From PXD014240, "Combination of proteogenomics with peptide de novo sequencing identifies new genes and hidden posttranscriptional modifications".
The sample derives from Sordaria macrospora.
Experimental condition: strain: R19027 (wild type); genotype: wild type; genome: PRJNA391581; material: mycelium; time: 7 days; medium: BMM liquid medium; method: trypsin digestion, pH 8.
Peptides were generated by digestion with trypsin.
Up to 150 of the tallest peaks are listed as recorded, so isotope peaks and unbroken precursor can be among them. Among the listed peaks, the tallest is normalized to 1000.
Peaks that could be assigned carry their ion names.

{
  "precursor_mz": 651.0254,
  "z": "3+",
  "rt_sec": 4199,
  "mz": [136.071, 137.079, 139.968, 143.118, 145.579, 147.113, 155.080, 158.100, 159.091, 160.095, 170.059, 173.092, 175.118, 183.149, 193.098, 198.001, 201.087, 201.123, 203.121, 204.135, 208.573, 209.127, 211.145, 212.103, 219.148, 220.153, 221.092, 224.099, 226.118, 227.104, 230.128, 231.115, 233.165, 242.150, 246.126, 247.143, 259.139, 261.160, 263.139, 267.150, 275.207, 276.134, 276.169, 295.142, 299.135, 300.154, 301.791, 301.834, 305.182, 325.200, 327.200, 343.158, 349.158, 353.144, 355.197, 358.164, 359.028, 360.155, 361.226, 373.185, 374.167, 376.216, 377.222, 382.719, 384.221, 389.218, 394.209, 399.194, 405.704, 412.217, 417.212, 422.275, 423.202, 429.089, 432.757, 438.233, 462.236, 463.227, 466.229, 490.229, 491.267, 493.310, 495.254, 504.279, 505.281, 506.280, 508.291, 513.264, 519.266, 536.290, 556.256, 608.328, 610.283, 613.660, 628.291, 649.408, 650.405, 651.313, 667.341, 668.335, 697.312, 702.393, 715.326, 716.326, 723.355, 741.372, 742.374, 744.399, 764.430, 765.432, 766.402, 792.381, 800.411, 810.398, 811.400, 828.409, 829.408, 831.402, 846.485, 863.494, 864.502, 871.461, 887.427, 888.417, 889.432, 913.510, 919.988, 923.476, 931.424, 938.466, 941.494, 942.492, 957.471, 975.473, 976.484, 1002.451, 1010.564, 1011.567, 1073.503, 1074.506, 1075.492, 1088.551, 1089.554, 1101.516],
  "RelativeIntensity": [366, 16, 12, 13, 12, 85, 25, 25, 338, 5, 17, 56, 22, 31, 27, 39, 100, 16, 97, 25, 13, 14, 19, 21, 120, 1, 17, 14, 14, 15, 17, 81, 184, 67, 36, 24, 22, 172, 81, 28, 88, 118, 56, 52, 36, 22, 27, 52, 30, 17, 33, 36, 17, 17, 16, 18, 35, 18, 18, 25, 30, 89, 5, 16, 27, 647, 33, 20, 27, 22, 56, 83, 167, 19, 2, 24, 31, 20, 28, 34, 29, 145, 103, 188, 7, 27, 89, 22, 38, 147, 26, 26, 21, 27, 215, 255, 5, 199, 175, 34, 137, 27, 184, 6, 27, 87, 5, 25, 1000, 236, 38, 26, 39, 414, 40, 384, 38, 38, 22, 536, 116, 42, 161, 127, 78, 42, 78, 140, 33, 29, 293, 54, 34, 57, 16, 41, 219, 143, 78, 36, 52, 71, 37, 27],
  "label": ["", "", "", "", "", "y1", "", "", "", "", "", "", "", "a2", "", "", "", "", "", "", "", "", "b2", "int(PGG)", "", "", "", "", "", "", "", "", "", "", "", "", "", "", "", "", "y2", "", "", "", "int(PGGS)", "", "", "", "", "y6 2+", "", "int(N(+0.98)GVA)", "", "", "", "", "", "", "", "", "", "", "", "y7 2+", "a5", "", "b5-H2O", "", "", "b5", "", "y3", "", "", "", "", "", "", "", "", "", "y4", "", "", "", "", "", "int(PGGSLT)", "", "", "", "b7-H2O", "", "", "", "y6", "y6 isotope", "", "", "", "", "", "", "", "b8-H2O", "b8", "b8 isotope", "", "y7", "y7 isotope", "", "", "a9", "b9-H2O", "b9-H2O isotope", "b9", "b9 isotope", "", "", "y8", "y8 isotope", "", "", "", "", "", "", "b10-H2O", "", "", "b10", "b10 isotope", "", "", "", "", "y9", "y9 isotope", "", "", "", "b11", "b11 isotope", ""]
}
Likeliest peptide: IPGGSLTDSLFVN(+0.98)GVAFKK 0.98
Chemical formula: C90H143N21O27; Calculated mass: 1950.0462 Da; Precursor error: +4.2 ppm; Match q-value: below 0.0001; From protein: T-complex protein 1 subunit eta (SMACR_06061, A0A8S8ZLD2); Taxon: Sordaria macrospora; Neutral mass: 1950.054 Da